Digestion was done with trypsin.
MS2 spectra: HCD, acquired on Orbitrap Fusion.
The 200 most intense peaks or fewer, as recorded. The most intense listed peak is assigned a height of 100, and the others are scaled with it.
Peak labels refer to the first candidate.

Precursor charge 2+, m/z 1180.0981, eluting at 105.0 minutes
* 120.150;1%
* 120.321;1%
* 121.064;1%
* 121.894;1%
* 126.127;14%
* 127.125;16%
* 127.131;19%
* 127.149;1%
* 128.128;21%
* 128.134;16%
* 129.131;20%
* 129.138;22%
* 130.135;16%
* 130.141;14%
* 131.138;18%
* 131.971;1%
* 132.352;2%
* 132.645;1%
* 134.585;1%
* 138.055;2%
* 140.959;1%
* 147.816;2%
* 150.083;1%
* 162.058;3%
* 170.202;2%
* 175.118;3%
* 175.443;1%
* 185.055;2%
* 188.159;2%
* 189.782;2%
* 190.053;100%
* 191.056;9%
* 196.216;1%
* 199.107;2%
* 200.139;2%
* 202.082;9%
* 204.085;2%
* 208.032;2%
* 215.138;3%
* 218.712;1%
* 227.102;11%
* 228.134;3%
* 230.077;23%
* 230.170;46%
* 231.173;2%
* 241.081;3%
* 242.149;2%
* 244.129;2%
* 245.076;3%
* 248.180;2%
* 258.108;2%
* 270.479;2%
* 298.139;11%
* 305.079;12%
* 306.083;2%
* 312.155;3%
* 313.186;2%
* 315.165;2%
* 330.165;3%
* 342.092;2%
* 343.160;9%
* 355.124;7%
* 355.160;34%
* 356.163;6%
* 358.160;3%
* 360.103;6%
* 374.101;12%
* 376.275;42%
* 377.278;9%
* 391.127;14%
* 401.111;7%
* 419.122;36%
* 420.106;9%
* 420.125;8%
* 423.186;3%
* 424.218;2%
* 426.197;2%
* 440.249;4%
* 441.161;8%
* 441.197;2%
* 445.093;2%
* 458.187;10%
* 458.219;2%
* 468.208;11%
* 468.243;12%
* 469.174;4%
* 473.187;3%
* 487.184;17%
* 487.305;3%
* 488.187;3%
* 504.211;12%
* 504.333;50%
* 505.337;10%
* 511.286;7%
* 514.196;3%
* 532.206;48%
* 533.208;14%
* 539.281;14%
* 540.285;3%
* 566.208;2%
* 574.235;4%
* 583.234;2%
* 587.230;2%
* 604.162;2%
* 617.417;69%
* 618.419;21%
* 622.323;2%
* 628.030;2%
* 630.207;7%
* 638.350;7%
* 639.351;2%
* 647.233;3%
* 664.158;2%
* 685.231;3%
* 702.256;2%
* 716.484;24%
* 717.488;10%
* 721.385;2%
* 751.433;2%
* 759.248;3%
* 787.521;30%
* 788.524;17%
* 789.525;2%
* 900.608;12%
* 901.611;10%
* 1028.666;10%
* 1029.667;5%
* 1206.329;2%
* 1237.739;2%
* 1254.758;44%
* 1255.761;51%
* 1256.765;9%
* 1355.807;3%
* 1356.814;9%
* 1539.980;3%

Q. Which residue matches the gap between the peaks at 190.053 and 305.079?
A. The spacing of 115.026 matches aspartate (D), whose residue mass is 115.027.

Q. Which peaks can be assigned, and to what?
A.
376.275	y1 +K(+229.16)
504.333	y2 +Q
617.417	y3 +L
716.484	y4 +V
787.521	y5 +A
900.608	y6 +I
1028.666	y7 +Q
1254.758	y9 +PE
1355.807	y10 +T
190.053	b1 +(+42.01)-M(+15.99)
305.079	b2 +D
419.122	b3 +N
532.206	b4 +I
647.233	b5 +D
487.305	y2-NH3
1237.739	y9-NH3
241.081	b2-CH4SO
355.124	b3-CH4SO
401.111	b3-H2O
468.208	b4-CH4SO
514.196	b4-H2O
583.234	b5-CH4SO
630.207	b5-NH3
759.248	b6-NH3
162.058	a1
391.127	a3
504.211	a4
199.107	TP internal
200.139	NI-CO internal
202.082	DN-CO internal
215.138	LT internal
227.102	PE internal
228.134	NI internal
230.077	DN internal
242.149	QI internal
245.076	DE internal
258.108	EQ internal
312.155	DLT-H2O internal
313.186	QIA internal
330.165	DLT internal
342.092	DED-H2O internal
343.160	DNI internal
355.160	PEQ internal
358.160	IDE internal
360.103	DED internal
458.187	DNID internal
468.243	PEQI internal
473.187	IDED internal
539.281	PEQIA internal
638.350	PEQIAV internal
230.170	whole tag
126.127	reporter
127.125	reporter
127.131	reporter
128.128	reporter
128.134	reporter
129.131	reporter
129.138	reporter
130.135	reporter
130.141	reporter
131.138	reporter
191.056	b1+i
231.173	whole tag+i
306.083	b2+i
356.163	PEQ internal+i
377.278	y1+i
420.125	b3+i
505.337	y2+i
533.208	b4+i
540.285	PEQIA internal+i
618.419	y3+i
639.351	PEQIAV internal+i
717.488	y4+i
788.524	y5+i
789.525	y5+2i
901.611	y6+i
1029.667	y7+i
1255.761	y9+i
1256.765	y9+2i

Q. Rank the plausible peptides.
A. (+42.01)-M(+15.99)DNIDEDLTPEQIAVLQK(+229.16)
Confidence: near certain
Alternative assignments: -

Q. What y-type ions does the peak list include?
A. y1, y2, y3, y4, y5, y6, y7, y9 and y10.

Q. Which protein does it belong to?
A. Troponin C, isoform 2 (TpnC47D, P47948), residues 1 to 18.

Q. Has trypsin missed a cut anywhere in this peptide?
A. None.